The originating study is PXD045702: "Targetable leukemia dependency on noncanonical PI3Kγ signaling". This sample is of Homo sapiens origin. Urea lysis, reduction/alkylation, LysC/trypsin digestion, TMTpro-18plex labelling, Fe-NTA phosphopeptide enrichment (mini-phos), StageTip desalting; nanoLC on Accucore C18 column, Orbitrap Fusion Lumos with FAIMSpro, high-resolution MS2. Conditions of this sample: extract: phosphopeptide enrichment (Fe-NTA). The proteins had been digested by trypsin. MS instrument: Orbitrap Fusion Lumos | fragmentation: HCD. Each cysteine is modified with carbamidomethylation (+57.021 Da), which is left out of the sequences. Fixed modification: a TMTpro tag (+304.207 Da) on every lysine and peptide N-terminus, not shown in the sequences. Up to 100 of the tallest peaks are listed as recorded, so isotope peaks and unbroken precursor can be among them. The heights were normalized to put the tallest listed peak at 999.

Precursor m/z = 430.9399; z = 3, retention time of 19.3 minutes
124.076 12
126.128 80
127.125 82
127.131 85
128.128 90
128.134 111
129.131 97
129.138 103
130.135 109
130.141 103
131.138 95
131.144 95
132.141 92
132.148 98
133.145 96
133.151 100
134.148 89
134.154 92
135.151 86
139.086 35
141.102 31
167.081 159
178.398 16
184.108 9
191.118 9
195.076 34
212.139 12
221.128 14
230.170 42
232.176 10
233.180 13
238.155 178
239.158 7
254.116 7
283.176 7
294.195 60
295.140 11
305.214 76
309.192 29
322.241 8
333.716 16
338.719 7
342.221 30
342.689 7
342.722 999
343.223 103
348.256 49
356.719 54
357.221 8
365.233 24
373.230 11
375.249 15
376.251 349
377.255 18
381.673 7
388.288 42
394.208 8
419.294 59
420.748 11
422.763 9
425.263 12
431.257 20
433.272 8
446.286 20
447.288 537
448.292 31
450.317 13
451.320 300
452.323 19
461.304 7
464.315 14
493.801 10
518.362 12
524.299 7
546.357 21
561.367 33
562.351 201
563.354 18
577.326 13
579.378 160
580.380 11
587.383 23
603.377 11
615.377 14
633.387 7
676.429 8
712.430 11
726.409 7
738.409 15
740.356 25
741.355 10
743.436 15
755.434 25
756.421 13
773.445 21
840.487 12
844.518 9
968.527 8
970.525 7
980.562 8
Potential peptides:
1) AAPAQPK [0.99]
Elemental formula: C46[13C]14H101N11[15N]4O15; Calculated monoisotopic mass: 1289.7953 Da; Precursor mass error: +2.0 ppm; Explained intensity: 54%; Cleavages seen: 5 of 6; Source protein: RNA helicase aquarius (AQR, O60306); Residues: 2-8; Organism: Homo sapiens; Observed mass: 1289.798 Da; Residues the ladder does not order: P3-A4
Peak annotations: b2 = 447.288; b1 = 376.251; y1 = 451.320; reporter ion = 128.134; reporter ion = 130.135; reporter ion = 130.141; reporter ion = 129.138; reporter ion = 133.151; reporter ion = 132.148; reporter ion = 129.131; reporter ion = 133.145; reporter ion = 131.138; reporter ion = 131.144; reporter ion = 134.154; reporter ion = 132.141; reporter ion = 128.128; reporter ion = 134.148; reporter ion = 135.151; reporter ion = 127.131; reporter ion = 127.125; reporter ion = 126.128; cleaved tag = 305.214; a2 = 419.294; a1 = 348.256; b2 M+1 = 448.292; a4 = 587.383; y1 M+1 = 452.323; b1 M+1 = 377.255; b5 = 743.436; b4 = 615.377; precursor-NH3 3+ = 425.263; b6 = 840.487; y5 2+ = 422.763; y5 = 844.518; internal-PAQP = 394.208; y3 = 676.429; y3 2+ = 338.719; b5-NH3 = 726.409